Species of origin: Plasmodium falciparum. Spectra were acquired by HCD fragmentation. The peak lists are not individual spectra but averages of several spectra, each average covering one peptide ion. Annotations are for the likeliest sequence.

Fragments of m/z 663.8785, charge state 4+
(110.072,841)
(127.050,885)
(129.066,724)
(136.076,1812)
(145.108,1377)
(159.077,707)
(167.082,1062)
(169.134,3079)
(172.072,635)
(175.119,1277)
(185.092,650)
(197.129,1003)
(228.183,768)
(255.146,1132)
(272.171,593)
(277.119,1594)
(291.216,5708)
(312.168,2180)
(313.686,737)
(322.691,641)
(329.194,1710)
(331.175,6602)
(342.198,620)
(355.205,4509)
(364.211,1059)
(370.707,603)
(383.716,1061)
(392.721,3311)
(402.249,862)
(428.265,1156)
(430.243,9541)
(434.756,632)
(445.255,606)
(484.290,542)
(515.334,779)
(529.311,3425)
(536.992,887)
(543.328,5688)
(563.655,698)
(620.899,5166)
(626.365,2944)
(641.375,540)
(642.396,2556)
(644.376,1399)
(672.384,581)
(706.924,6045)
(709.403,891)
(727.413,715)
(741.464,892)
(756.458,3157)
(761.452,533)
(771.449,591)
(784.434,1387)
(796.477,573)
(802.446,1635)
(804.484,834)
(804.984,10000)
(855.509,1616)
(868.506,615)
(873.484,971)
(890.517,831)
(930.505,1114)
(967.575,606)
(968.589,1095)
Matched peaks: 129.066: int GA, 145.108: tag ion, 159.077: int TG, 169.134: int PV-CO, 172.072: int GN, 175.119: y1, 197.129: int PV, 255.146: y2-NH3, 272.171: y2, 312.168: y3-NH3, 329.194: y3, 331.175: b2, 355.205: int TVGP, 402.249: a3, 428.265: y4, 430.243: b3, 445.255: int GDK[+144.1021], 515.334: a4, 529.311: y5, 536.992: y14+++, 543.328: b4, 620.899: y10++, 626.365: b5-H2O, 641.375: int PVGDK[+144.1021], 642.396: y6, 644.376: b5, 706.924: y12++, 727.413: b6-H2O, 741.464: y7, 756.458: y13++, 784.434: b7-H2O, 796.477: y14-NH3++, 802.446: b7, 804.984: y14++, 855.509: y8, 873.484: b8, 890.517: y16++, 930.505: b9, 968.589: y9
Plausible peptides:
* [+144.1021]-ADVLTTGAGNPVGDK[+144.1021]LNVITVGPR | 99%
PTMs: an iTRAQ 4-plex tag on the N-terminus and an iTRAQ 4-plex tag on K15
Chemical formula: C110[13C]6H198N32[15N]2O36
Calculated monoisotopic mass: 2651.4850 Da
Share of listed intensity explained: 77%
Order not shown by the fragments: A1-D2, T6-G7, G13-D14